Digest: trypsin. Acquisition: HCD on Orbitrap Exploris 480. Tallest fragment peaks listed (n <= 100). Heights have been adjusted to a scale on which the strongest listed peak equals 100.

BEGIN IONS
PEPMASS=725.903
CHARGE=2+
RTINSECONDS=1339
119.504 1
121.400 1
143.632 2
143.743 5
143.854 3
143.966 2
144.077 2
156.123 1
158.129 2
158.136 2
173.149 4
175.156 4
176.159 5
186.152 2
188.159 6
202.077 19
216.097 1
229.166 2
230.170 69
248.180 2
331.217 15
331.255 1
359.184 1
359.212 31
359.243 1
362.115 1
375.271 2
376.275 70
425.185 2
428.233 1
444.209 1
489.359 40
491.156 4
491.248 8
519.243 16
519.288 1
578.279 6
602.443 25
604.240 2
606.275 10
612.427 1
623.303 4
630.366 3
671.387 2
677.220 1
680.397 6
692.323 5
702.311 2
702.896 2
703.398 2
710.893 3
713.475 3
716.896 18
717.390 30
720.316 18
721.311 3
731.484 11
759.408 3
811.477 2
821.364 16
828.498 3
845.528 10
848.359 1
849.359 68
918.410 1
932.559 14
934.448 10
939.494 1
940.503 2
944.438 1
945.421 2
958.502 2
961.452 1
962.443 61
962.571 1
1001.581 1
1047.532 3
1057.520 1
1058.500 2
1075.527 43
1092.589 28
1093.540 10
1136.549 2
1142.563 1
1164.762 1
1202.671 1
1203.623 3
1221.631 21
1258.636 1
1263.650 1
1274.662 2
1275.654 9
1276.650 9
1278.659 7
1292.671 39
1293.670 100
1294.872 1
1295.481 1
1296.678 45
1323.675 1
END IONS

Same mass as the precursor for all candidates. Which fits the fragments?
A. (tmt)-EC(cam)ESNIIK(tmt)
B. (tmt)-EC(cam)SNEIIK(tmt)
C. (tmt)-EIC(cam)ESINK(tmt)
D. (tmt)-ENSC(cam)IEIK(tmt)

B, that is, (tmt)-EC(cam)SNEIIK(tmt).

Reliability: secure
Fragment assignments: y1 (376.275); intact tag (230.170); b5 (849.359); b6 (962.443); b7 (1075.527); y2 (489.359); b1 (359.212); prec-NH3^2 (717.390); y7 (1092.589); y3 (602.443); b4 (720.316); prec-H2O^2 (716.896); a5 (821.364); b2 (519.243); a1 (331.217); y6 (932.559); y4 (731.484); y5 (845.528); b3 (606.275); a6 (934.448); a2 (491.248); a3 (578.279); a4 (692.323); int(C(cam)SNE) (491.156); y5-NH3 (828.498); a7 (1047.532); y4-H2O (713.475); b7-NH3 (1058.500); b6-NH3 (945.421); b4-H2O (702.311); b7-H2O (1057.520); b6-H2O (944.438); int(SNEI) (444.209); int(C(cam)SN) (362.115)